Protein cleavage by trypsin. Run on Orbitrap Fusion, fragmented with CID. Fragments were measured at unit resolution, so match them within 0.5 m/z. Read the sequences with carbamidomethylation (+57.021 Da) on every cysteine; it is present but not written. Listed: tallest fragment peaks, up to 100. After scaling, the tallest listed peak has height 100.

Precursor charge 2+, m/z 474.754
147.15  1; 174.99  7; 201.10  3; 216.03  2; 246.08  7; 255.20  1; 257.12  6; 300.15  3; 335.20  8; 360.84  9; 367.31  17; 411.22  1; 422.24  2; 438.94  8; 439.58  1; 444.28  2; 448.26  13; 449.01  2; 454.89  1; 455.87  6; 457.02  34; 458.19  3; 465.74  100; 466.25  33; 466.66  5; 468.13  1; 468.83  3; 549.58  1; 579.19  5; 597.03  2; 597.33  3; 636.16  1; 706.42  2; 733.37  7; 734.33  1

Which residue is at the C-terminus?
K = lysine.

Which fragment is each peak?
335.20 [y3] | 448.26 [y4] | 733.37 [y7] | 367.31 [y7^2] | 216.03 [b2] | 597.33 [b6-NH3] | 465.74 [prec-H2O^2] | 734.33 [y7 13C]

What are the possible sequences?
QSPSTISTK
Confidence: 0.99

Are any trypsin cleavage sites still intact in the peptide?
Zero missed sites.

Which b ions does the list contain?
b2.

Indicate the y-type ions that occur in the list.
y3, y4 and y7.

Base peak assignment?
That's prec-H2O^2 at m/z 465.74, in other words the whole peptide after loss of water.